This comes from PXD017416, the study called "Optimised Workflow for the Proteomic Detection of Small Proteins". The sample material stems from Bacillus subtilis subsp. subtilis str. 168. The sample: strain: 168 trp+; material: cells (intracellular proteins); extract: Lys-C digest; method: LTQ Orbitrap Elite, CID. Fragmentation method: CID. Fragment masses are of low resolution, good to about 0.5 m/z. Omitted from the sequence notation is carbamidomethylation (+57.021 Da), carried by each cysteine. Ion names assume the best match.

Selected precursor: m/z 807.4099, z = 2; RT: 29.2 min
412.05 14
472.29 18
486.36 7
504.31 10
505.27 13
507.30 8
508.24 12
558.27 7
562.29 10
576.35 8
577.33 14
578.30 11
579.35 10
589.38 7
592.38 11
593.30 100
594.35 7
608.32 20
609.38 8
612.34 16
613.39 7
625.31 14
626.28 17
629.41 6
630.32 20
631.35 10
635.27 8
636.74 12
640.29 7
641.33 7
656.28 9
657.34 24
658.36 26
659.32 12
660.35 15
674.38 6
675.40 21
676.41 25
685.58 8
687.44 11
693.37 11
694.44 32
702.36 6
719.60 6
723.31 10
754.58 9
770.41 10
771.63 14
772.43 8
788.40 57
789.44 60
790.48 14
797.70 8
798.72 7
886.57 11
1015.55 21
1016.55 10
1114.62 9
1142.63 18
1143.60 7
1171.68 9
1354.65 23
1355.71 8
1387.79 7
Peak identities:
y4	472.29
y8 2+	508.24
y5-NH3	592.38
y12-H2O 2+	685.58
y12 2+	694.44
y6	723.31
y7	886.57
y8	1015.55
y8 13C	1016.55
y9	1114.62
b10	1142.63
b10 13C	1143.60
y10	1171.68
b12	1354.65
b12 13C	1355.71
y12	1387.79
Top candidate: IIDTGVEYNHPDLK
Confidence in the match: confident
Mods: none
Formula: C72H112N18O24
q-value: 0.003
Protein's organism: Bacillus subtilis
Neutral mass: 1612.805 Da
Peptide ends: one end was not made by the enzyme
Stretches of unproven order: D3-T4, N9-H10, P11-D12, L13-K14